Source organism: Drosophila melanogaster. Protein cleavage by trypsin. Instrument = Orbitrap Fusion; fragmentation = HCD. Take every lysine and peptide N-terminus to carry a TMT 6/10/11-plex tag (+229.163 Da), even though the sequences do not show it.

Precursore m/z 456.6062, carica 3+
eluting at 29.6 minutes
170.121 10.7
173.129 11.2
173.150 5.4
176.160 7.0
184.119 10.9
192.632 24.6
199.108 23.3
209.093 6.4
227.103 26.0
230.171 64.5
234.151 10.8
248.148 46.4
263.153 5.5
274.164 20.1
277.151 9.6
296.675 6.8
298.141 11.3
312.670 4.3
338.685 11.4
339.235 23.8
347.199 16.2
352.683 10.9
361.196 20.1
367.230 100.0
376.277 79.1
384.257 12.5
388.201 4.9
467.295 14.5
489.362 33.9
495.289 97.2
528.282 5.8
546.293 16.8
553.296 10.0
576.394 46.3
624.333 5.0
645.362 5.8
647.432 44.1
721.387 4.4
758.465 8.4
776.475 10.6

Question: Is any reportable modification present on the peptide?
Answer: The answer is no.

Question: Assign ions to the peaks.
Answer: 367.23: b1+, 495.29: b2+, 376.28: y1+, 230.17: cleaved tag, 248.15: b2++, 576.39: y3+, 647.43: y4+, 489.36: y2+, 227.10: int. PE, 339.24: a1+, 199.11: int. PE-CO, 361.20: b4++, 467.30: a2+, 298.14: int. PEA, 352.68: b4-NH3++, 184.12: b1++, 776.48: y5+, 758.47: y5-H2O+, 296.68: b3++, 209.09: int. PE-H2O, 388.20: b5-NH3++, 721.39: b4+

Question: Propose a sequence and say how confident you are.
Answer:
* HQPEASLK, probability 99%

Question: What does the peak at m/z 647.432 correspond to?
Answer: mz=647.432; ion=y4+; description=the last 4 residues (ASLK), charge 1+

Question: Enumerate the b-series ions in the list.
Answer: b1, b2, b3 and b4.

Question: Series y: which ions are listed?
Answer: y1, y2, y3, y4 and y5.

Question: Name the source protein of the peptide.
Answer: IP06473p (Dmel\CG14130, Q9VTP1), residues 192 to 199.